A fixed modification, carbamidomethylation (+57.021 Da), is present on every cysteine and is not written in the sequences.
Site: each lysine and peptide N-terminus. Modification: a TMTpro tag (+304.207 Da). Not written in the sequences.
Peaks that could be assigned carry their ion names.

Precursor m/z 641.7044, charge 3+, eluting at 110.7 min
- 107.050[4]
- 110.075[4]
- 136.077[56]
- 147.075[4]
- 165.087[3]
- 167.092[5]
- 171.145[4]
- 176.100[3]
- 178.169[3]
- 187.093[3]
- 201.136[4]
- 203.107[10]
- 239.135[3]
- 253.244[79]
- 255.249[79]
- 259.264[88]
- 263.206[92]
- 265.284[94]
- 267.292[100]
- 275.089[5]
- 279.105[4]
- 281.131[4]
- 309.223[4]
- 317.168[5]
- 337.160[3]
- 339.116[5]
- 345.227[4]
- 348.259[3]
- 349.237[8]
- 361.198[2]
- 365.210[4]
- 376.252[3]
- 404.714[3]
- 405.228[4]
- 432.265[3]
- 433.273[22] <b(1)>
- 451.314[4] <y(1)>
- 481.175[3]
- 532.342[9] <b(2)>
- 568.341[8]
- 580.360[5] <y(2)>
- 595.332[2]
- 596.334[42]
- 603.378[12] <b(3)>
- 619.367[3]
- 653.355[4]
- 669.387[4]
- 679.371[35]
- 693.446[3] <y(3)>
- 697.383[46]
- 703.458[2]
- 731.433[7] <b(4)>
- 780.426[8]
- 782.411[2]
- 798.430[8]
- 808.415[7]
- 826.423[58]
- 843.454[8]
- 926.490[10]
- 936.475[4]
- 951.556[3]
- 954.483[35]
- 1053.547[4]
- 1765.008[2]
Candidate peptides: {"QVAQLQEELEK": "85%"}
Mods: only the fixed ones
Formula: C72[13C]14H145N17[15N]4O27
Intensity explained: 6%
Bond coverage: 7 of 10
Measured neutral mass: 1922.091 Da
Order not shown by the fragments: L5-E8

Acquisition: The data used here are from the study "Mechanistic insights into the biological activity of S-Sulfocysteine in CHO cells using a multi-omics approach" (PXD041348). Taxonomy: Cricetulus griseus. Recorded for this sample: run type: fraction series; strain: CHO-K1 GS; material: cells; extract: tryptic peptides, high pH reversed-phase fraction; fraction: fraction 2. enzyme=trypsin. Run on timsTOF Pro.